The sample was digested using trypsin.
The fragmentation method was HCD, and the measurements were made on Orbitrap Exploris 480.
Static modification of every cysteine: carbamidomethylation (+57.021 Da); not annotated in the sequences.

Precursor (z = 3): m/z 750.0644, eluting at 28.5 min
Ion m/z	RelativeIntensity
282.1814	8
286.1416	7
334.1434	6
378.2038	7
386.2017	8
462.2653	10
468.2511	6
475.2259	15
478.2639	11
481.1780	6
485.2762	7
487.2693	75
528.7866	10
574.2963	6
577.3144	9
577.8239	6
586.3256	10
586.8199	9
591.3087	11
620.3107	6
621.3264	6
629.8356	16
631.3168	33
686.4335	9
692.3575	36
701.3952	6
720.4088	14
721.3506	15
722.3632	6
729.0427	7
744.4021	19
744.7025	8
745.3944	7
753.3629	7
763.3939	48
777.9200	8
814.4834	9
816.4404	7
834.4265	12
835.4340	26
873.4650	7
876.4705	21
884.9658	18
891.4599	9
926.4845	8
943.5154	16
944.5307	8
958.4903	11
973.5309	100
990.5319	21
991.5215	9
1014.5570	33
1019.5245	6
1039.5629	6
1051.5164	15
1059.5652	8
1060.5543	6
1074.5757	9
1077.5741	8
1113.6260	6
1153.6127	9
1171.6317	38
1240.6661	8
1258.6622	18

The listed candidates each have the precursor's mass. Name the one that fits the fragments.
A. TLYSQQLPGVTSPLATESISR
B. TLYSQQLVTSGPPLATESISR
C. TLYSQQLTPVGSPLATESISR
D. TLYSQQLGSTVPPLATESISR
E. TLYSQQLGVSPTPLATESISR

E, which is TLYSQQLGVSPTPLATESISR.

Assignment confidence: near certain, 99%
Fragment annotation: {"internal PLA": 282.18, "internal SPT": 286.14, "b3": 378.20, "y4": 462.27, "y9-H2O++": 478.26, "y9++": 487.27, "y10-H2O++": 528.79, "y11-H2O++": 577.31, "y11++": 586.33, "y5": 591.31, "y12-NH3++": 621.33, "y12++": 629.84, "y6": 692.36, "b6": 721.35, "y7-H2O": 745.39, "y7": 763.39, "b7": 834.43, "y8": 876.47, "b8": 891.46, "y9": 973.53, "b9": 990.53, "y10": 1074.58, "y11-H2O": 1153.61, "y11": 1171.63, "y12-H2O": 1240.67, "y12": 1258.66}